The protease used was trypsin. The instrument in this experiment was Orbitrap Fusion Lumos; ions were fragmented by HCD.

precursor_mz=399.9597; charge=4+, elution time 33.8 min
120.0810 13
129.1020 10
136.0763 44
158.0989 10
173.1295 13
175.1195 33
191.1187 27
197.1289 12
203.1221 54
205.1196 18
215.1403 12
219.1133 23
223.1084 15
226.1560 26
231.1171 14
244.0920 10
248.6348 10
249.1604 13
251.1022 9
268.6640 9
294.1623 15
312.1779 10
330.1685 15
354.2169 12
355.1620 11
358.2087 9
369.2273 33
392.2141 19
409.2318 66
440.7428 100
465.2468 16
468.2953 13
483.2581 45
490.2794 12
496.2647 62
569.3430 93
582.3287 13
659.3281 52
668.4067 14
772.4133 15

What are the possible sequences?
  KPQEVNELYSPHR (confidence 99%)

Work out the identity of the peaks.
immonium Y at 136.0763 | y1 at 175.1195 | y3²⁺ at 205.1196 | int YS-CO at 223.1084 | b2 at 226.1560 | int NE at 244.0920 | y4²⁺ at 248.6348 | int YS at 251.1022 | y2 at 312.1779 | y5²⁺ at 330.1685 | b3 at 354.2169 | int PQE at 355.1620 | y3 at 409.2318 | b4-H2O at 465.2468 | b4 at 483.2581 | y4 at 496.2647 | b5 at 582.3287 | y5 at 659.3281 | y6 at 772.4133

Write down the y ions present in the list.
y1, y2, y3, y4, y5 and y6.